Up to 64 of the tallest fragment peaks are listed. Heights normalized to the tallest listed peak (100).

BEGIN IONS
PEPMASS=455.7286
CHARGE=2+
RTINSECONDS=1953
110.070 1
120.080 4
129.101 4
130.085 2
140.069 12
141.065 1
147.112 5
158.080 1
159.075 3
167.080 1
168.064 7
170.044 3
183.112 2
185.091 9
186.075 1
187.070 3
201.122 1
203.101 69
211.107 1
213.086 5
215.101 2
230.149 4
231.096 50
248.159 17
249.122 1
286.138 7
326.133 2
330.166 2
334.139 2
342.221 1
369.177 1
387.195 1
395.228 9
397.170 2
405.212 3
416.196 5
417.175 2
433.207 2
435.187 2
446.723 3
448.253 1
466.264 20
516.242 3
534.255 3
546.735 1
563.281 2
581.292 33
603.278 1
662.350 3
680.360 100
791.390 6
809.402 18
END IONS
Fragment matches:
mz,ion
147.112,y1
248.159,y2
395.228,y3
466.264,y4
581.292,y5
680.360,y6
809.402,y7
231.096,b2
330.166,b3
129.101,y1-18
130.085,y1-17
230.149,y2-18
448.253,y4-18
563.281,y5-18
662.350,y6-18
791.390,y7-18
213.086,b2-18
203.101,a2
446.723,prec-18^2+
159.075,internal-DA-28
187.070,internal-DA
215.101,internal-VD
249.122,internal-FT
286.138,internal-VDA
334.139,internal-DAF
433.207,internal-VDAF
435.187,internal-DAFT
120.080,immonium F
Proposed peptide: TEVDAFTK (confidence 0.99)
PTMs: none; Elemental formula: C40H63N9O15; Precursor error: -1.9 ppm; Explained intensity: 85%; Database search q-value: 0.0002; Order not fixed by the main ion series: none

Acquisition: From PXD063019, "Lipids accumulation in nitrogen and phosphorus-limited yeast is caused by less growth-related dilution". Organisms in this study: Yarrowia lipolytica and Rhodotorula toruloides. Experimental condition: strain: IFO0880; material: cells; method: label-free data-dependent acquisition, Orbitrap Fusion Lumos. The digest was prepared with trypsin. Fragmented using HCD.